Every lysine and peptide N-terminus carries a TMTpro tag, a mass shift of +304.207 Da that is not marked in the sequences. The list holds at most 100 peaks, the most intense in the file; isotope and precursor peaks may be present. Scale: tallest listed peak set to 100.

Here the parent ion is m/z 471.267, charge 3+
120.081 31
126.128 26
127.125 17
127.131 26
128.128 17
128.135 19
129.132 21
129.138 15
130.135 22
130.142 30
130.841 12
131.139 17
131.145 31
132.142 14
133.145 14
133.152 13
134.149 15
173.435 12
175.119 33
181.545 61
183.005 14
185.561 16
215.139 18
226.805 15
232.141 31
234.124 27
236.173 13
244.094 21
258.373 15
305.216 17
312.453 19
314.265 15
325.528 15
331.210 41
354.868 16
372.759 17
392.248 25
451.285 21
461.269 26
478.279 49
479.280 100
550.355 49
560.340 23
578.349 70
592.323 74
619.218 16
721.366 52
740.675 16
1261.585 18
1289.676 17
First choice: SSVLENFVGR - high
Mods: only the fixed ones; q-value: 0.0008; Observed mass: 1410.779 Da; Order taken from the database: none
Assignments:
y1 175.119
y2 232.141
y3 331.210
y4 478.279
y5 592.323
y6 721.366
b1 392.248
b2 479.280
b3 578.349
b2-H2O 461.269
b3-H2O 560.340
a2 451.285
a3 550.355
int(EN) 244.094
imm F 120.081
tag ion 305.216
tag reporter 126.128
tag reporter 127.125
tag reporter 127.131
tag reporter 128.128
tag reporter 128.135
tag reporter 129.132
tag reporter 129.138
tag reporter 130.135
tag reporter 130.142
tag reporter 131.139
tag reporter 131.145
tag reporter 132.142
tag reporter 133.145
tag reporter 133.152
tag reporter 134.149

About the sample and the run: Species: Mus musculus. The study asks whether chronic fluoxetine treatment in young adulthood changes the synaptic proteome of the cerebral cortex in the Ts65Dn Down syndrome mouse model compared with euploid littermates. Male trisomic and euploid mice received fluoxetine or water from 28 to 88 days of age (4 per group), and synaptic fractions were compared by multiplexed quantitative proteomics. Recorded for this sample: strain: Ts65Dn x B6C3F1 offspring; material: cerebral cortex synaptic fraction; extract: Triton-insoluble synaptic fraction. Digest: trypsin. Data acquired on Orbitrap Fusion.